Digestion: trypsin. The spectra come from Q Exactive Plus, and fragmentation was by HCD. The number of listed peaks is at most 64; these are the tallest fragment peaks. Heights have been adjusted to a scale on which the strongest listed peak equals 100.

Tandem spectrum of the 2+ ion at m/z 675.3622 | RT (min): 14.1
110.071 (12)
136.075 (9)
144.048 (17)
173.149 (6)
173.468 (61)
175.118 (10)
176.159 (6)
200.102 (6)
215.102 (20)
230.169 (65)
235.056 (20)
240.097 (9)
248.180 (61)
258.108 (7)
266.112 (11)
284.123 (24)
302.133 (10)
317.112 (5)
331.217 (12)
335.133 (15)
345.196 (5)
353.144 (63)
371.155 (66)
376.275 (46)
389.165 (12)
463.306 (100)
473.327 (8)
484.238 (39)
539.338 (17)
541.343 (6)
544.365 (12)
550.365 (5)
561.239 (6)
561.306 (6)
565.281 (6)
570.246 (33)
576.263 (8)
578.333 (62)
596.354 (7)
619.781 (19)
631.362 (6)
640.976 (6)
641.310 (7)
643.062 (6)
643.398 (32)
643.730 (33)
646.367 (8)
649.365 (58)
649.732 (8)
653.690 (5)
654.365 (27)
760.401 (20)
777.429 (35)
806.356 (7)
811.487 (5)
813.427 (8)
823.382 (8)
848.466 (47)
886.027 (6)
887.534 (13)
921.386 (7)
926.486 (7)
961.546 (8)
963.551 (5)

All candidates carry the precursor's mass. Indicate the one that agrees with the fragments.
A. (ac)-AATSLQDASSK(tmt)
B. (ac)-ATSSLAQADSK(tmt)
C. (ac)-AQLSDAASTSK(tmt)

Answer: B
Matches (b and y ions) = 2 for A, 10 for B and 2 for C.

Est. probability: 90%
Interpreted peaks: internal-AQ = 200.10 | b2 = 215.10 | tag ion = 230.17 | b3-H2O = 284.12 | b3 = 302.13 | b4-H2O = 371.16 | y1 = 376.28 | b4 = 389.17 | y2 = 463.31 | b5-H2O = 484.24 | y3-NH3 = 561.31 | y3 = 578.33 | y4-H2O = 631.36 | y4 = 649.37 | y5-NH3 = 760.40 | y5 = 777.43 | y6 = 848.47 | y7 = 961.55